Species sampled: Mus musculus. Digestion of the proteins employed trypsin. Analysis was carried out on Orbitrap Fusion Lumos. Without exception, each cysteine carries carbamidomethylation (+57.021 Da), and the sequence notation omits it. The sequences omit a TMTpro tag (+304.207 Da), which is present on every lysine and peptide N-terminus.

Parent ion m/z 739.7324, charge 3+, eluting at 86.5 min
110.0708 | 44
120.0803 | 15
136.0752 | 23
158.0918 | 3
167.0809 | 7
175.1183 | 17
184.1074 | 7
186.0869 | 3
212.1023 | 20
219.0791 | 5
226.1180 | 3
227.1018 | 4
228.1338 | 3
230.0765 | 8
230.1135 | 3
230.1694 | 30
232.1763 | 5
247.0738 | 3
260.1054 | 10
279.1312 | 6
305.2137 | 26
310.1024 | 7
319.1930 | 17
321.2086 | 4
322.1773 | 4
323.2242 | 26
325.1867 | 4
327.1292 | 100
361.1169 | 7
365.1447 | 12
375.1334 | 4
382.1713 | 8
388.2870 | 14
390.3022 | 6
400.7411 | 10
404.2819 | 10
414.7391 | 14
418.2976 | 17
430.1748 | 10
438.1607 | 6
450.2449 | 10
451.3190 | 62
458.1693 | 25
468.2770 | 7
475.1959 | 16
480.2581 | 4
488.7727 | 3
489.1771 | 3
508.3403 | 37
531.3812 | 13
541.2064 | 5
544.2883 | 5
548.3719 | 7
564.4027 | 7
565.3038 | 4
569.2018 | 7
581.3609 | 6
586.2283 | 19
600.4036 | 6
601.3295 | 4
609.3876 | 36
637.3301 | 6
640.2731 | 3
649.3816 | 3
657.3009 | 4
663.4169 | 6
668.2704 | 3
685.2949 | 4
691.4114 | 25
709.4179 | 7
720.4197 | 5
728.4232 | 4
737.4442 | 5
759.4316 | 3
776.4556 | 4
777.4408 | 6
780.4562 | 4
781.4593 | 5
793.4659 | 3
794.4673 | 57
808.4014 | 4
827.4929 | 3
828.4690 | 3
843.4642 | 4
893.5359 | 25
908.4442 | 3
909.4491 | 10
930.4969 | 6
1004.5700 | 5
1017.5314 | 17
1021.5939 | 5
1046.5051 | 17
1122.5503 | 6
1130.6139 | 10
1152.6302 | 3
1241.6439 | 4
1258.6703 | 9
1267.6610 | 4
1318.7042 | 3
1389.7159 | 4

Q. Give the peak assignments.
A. 110.07 = immonium H; 158.09 = y1-NH3; 175.12 = y1; 305.21 = tag ion; 390.30 = a1; 414.74 = b4^2+; 418.30 = b1; 480.26 = b5^2+; 531.38 = b2; 544.29 = b6^2+; 663.42 = a3; 691.41 = b3; 828.47 = b4; 843.46 = y7; 930.50 = y8; 1017.53 = y9; 1130.61 = y10; 1241.64 = y11-NH3; 1258.67 = y11; 1389.72 = y12

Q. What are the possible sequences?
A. ILCHMQLSSAQVEQLR (very high)

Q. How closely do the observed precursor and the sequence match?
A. Taking 739.7316 as the calculated m/z, the error equals +1.1 ppm.

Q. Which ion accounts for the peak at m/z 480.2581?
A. Assignment for m/z 480.2581: b5^2+, i.e. the first 5 residues (ILCHM), charge 2+.